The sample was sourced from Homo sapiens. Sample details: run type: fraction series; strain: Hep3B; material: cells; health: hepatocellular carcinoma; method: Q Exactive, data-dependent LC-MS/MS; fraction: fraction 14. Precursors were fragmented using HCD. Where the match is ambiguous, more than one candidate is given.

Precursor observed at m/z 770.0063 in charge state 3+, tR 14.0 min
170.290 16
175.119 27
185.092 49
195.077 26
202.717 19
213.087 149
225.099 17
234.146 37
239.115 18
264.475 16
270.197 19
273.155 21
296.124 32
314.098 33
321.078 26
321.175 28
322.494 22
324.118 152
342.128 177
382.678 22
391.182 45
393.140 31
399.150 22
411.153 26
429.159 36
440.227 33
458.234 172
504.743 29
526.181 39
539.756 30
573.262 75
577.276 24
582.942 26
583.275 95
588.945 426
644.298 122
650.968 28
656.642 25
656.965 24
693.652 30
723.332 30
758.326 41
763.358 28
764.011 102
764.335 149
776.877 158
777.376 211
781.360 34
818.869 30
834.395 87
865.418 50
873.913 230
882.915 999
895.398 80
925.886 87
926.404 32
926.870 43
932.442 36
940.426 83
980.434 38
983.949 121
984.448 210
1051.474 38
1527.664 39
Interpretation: [-17.0265]-QTESDPDADRTTLNHADHSSK 99%
Formula: C92H142N30O40
Explained intensity: 74%
Backbone bonds with an ion: 14 of 20
Neutral mass: 2306.997 Da
Stretches of unproven order: Q1-T2, A8-T12, S20-K21
Assignments:
170.290 16 n/a
175.119 27 n/a
185.092 49 a2
195.077 26 b2-H2O
202.717 19 n/a
213.087 149 b2
225.099 17 int(HS)
234.146 37 y2
239.115 18 n/a
264.475 16 n/a
270.197 19 n/a
273.155 21 n/a
296.124 32 n/a
314.098 33 n/a
321.078 26 n/a
321.175 28 y3
322.494 22 n/a
324.118 152 b3-H2O
342.128 177 b3
382.678 22 n/a
391.182 45 y7^2
393.140 31 n/a
399.150 22 int(DPDA)
411.153 26 b4-H2O
429.159 36 b4
440.227 33 y4-H2O
458.234 172 y4
504.743 29 y9^2
526.181 39 b5-H2O
539.756 30 n/a
573.262 75 y5
577.276 24 n/a
582.942 26 n/a
583.275 95 n/a
588.945 426 n/a
644.298 122 y6
650.968 28 n/a
656.642 25 n/a
656.965 24 n/a
693.652 30 n/a
723.332 30 n/a
758.326 41 n/a
763.358 28 y7-H2O
764.011 102 precursor-H2O^3
764.335 149 b14^2
776.877 158 y14^2
777.376 211 y14^2 iso1
781.360 34 y7
818.869 30 n/a
834.395 87 y15^2
865.418 50 n/a
873.913 230 y16-H2O^2
882.915 999 y16^2
895.398 80 y8
925.886 87 b17^2
926.404 32 n/a
926.870 43 n/a
932.442 36 n/a
940.426 83 y17^2
980.434 38 n/a
983.949 121 y18^2
984.448 210 y18^2 iso1
1051.474 38 n/a
1527.664 39 b14